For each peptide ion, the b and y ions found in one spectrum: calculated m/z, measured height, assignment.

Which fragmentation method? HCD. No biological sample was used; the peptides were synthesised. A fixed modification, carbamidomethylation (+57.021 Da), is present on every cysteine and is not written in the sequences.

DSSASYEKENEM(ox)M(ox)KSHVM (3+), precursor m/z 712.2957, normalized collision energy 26
150.058 7 y1
203.066 22 b2
249.127 11 y2
290.098 11 b3
361.135 13 b4
448.195 10 y7^2
512.717 3 y8^2
569.738 7 y9^2
601.313 3 y5
620.752 4 b11^2
634.259 3 y10^2
694.270 6 b12^2
698.307 18 y11^2
748.348 3 y6
762.828 22 y12^2
844.360 42 y13^2
875.351 4 b15^2
887.876 100 y14^2
895.383 5 y7
923.394 43 y15^2
943.880 26 b16^2
966.910 46 y16^2
997.411 3 b9

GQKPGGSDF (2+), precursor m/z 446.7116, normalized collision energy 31
166.086 100 y1
186.087 29 b2
281.113 24 y2
468.257 6 b5
482.188 5 y5
579.241 55 y6
707.336 84 y7
727.337 24 b8

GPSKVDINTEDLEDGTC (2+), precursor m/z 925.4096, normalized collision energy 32
155.081 5 b2
179.048 100 y1
242.114 6 b3
280.096 30 y2
337.118 9 y3
370.208 14 b4
452.145 8 y4
456.743 2 b9^2
469.277 21 b5
521.264 1 b10^2
578.778 7 b11^2
581.187 6 y5
584.304 16 b6
635.320 1 b12^2
694.271 3 y6
697.388 24 b7
699.841 1 b13^2
757.354 1 b14^2
804.857 1 y14^2
809.298 1 y7
811.431 9 b8
836.389 1 b16^2
912.479 5 b9
1041.521 8 b10
1156.548 13 b11
1269.632 10 b12
1398.675 8 b13
1513.702 5 b14
1570.723 3 b15
1671.771 2 b16

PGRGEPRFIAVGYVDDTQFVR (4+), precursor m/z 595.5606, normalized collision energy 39
155.081 2 b2
175.119 39 y1
249.127 1 b5^2
274.187 10 y2
311.183 2 b3
325.685 1 y5^2
361.202 1 b10^3
368.204 1 b4
375.704 6 b7^2
421.256 26 y3
449.238 5 b8^2
497.247 20 b5
505.780 6 b9^2
541.299 25 b10^2
549.314 19 y4
590.833 11 b11^2
619.344 100 b12^2
650.362 28 y5
700.875 44 b13^2
750.401 5 b7
750.410 5 b14^2
765.389 17 y6
807.923 7 b15^2
865.436 9 b16^2
880.416 35 y7
979.484 5 y8
1081.590 1 b10
1237.680 1 b12

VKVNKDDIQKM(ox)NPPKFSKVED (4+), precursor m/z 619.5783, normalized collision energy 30
134.045 19 y1
228.171 32 b2
263.087 10 y2
327.239 9 b3
342.706 2 b6^2
362.156 4 y3
400.219 8 b7^2
426.727 2 y7^2
441.282 2 b4
456.761 3 b8^2
475.253 2 y8^2
479.247 4 y12^3
490.251 3 y4
523.779 25 y9^2
559.627 18 y14^3
577.283 7 y5
580.801 3 y10^2
584.654 2 b15^3
584.838 4 b10^2
597.970 8 y15^3
636.312 3 y16^3
654.319 9 y11^2
658.356 5 b11^2
662.687 6 b17^3
679.010 13 y17^3
684.404 12 b6
705.386 12 b18^3
715.377 12 b12^2
717.025 30 y18^3
718.366 19 y12^2
724.351 11 y6
738.409 12 b19^3
750.047 100 y19^3
763.903 4 b13^2
782.395 11 y13^2
792.746 15 y20^3
799.431 15 b7
838.937 3 y14^2
852.446 3 y7
896.451 4 y15^2
912.515 6 b8
949.499 8 y8
953.964 4 y16^2
1018.012 3 y17^2
1046.552 7 y9

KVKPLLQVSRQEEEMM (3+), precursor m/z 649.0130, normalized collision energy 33
150.058 62 y1
228.171 13 b2
281.099 24 y2
340.247 3 b6^2
356.266 13 b3
404.276 3 b7^2
566.402 3 b5
575.377 1 b10^2
639.406 3 b11^2
679.487 5 b6
703.928 11 b12^2
768.449 34 b13^2
807.545 3 b7
832.970 100 b14^2
898.490 18 b15^2
1039.418 6 y8
1138.487 5 y9

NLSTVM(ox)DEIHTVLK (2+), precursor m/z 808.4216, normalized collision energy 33
147.113 33 y1
228.134 100 b2
260.197 27 y2
315.166 18 b3
359.265 10 y3
460.313 20 y4
551.284 15 y9^2
597.372 34 y5
600.818 16 y10^2
651.342 14 y11^2
694.858 59 y12^2
710.456 17 y6
839.499 9 y7
954.525 25 y8
1101.561 52 y9
1200.629 21 y10
1301.677 28 y11
1388.709 50 y12

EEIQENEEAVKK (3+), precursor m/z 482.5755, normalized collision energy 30
147.113 70 y1
259.092 28 b2
275.208 48 y2
409.224 18 y7^2
445.313 31 y4
473.746 95 y8^2
537.775 100 y9^2
574.356 23 y5
594.317 68 y10^2
703.398 16 y6
946.484 23 y8